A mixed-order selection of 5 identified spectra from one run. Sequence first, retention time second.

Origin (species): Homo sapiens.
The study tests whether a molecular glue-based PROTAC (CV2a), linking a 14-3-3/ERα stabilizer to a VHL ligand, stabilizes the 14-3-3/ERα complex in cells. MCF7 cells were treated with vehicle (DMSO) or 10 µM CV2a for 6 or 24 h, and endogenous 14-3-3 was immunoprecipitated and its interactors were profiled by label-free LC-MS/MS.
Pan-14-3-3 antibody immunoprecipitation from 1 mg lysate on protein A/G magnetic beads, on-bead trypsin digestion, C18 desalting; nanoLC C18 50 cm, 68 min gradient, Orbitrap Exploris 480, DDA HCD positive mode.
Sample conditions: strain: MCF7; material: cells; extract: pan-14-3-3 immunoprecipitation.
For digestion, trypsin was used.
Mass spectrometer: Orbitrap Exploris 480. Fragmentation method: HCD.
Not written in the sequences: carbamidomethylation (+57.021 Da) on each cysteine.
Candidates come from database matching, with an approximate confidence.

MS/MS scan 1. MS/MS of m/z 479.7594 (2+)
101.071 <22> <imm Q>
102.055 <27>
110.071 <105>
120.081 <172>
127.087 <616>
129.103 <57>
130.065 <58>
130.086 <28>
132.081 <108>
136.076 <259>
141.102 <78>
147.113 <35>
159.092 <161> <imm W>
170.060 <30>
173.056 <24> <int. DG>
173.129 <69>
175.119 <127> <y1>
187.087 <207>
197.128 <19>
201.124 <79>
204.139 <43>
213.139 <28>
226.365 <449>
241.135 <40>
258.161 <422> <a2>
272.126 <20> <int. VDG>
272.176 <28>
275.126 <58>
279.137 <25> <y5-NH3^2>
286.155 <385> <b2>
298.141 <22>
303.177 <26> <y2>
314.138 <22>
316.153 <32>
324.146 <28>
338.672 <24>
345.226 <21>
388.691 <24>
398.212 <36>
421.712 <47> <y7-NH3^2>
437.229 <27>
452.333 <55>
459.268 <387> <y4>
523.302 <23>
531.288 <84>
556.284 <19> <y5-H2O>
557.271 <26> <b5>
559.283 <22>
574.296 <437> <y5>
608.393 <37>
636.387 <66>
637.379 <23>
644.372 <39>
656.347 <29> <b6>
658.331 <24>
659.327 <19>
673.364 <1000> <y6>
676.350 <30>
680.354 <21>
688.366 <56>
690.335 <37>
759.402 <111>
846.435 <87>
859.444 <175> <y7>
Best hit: VWVDGVQR (0.99)
RT (min): 30.1

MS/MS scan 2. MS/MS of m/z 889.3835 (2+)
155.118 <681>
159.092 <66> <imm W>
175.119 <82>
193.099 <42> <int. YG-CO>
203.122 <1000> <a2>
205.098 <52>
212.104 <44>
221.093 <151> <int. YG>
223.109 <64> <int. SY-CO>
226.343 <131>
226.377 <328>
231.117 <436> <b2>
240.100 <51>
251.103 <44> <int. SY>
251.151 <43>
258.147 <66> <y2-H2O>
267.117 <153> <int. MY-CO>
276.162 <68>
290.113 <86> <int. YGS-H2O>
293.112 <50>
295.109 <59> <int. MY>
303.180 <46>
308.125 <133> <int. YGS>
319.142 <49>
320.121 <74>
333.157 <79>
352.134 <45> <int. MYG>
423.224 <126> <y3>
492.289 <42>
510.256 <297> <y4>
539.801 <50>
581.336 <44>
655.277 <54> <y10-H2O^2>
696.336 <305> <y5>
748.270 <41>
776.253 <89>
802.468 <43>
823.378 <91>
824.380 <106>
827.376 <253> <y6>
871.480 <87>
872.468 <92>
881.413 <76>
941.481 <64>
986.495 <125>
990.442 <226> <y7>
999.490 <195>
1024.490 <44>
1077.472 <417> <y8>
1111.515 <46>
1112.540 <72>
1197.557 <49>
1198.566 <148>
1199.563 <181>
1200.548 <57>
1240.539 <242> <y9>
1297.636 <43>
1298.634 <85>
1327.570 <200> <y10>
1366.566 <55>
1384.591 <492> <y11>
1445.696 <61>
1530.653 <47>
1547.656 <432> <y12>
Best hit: VMYGSYSYMWSFEK (0.99)
RT (min): 71.1

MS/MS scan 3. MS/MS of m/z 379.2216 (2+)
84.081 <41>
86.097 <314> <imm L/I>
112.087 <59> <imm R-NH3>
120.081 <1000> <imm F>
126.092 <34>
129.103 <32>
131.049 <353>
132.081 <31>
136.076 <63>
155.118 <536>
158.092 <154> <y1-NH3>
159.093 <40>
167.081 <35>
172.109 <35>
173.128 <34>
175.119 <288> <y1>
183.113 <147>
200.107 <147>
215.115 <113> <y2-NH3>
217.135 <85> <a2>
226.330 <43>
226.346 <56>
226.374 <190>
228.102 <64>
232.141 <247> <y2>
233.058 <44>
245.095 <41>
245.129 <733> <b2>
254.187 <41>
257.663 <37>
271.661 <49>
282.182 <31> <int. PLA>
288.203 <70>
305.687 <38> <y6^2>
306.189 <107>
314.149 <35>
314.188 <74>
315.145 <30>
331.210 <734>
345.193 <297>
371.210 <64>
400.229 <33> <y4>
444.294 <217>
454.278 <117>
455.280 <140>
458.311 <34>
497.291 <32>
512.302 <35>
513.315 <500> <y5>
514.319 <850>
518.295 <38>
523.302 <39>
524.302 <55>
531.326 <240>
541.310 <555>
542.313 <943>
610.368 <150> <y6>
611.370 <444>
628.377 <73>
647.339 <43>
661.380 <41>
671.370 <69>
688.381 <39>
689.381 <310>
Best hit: FPLAPGR (0.90)
RT (min): 49.0

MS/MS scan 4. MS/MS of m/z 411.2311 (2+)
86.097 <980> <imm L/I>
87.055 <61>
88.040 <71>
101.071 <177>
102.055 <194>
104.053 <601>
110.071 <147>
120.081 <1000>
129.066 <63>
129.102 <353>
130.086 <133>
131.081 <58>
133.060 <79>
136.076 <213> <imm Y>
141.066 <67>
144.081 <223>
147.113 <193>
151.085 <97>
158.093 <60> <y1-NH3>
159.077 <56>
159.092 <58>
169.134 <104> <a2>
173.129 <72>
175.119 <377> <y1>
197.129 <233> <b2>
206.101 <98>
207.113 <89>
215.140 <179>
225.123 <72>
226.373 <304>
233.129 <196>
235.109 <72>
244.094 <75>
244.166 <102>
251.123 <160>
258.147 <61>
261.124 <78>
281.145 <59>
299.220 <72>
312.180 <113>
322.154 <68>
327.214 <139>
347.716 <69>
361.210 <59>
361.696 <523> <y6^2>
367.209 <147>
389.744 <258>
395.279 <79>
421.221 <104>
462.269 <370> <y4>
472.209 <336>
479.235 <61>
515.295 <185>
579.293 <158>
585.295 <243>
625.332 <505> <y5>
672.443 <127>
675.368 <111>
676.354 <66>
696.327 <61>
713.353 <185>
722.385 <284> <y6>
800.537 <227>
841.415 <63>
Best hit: VPYSSLR (0.95)
Probably co-isolated: MFDQQICHR/3 at m/z 412.19, with y2 312.180, y3 472.209, y4 585.295, y5 713.353, y6 841.415
RT (min): 22.3

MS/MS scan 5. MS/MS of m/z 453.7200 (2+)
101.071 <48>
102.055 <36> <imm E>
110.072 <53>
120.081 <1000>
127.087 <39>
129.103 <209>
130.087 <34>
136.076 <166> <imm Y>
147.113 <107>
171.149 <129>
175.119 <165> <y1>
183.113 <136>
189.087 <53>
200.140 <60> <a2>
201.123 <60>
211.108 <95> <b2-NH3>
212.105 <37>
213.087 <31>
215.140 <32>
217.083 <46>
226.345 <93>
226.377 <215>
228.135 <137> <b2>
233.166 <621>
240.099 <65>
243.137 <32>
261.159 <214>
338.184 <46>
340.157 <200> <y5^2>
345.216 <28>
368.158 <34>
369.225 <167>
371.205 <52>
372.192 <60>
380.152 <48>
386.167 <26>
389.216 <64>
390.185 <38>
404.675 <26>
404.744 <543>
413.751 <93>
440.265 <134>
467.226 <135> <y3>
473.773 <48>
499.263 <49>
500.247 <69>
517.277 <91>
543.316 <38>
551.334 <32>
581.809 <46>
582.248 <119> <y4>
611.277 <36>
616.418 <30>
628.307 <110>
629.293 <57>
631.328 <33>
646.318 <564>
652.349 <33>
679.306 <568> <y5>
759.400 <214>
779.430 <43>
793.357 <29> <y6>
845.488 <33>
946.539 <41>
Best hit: LNPDYER (0.98)
RT (min): 16.3